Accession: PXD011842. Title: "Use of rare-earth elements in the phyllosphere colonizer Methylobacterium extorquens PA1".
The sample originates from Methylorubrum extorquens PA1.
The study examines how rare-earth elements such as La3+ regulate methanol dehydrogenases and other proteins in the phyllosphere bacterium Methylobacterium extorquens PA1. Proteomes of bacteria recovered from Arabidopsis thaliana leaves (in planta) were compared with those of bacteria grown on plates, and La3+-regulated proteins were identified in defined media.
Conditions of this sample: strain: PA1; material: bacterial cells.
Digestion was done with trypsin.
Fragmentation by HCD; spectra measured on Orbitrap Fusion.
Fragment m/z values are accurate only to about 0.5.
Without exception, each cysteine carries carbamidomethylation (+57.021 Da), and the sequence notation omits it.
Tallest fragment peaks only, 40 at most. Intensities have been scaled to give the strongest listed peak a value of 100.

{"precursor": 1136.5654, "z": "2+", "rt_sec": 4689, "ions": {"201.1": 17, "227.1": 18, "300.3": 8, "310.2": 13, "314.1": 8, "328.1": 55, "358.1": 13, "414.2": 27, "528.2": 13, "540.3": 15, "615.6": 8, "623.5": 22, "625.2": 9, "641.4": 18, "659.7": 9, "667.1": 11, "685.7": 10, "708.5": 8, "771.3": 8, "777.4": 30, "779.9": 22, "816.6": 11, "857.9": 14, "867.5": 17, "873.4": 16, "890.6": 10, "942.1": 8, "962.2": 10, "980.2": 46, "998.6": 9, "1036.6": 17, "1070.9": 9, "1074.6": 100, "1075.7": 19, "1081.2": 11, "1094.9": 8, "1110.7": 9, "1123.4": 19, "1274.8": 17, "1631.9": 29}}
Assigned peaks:
y4 414.2
y7 777.4
y8 890.6
y10 1074.6
y12 1274.8
y15 1631.9
y15^2+ 816.6
y18^2+ 980.2
y19^2+ 1036.6
b2 201.1
b3 314.1
b5 540.3
b6 641.4
b9 998.6
y3-NH3 300.3
y8-NH3 873.4
y16-H2O^2+ 857.9
b6-H2O 623.5
y10 isotope 1075.7
Likeliest peptide: AELPETPMETVPSIYEAPAAR [0.90]
Mods: none
Chemical formula: C100H158N24O34S
Error: +3.1 ppm
Share of listed intensity explained: 60%
Bond coverage: 9 of 20
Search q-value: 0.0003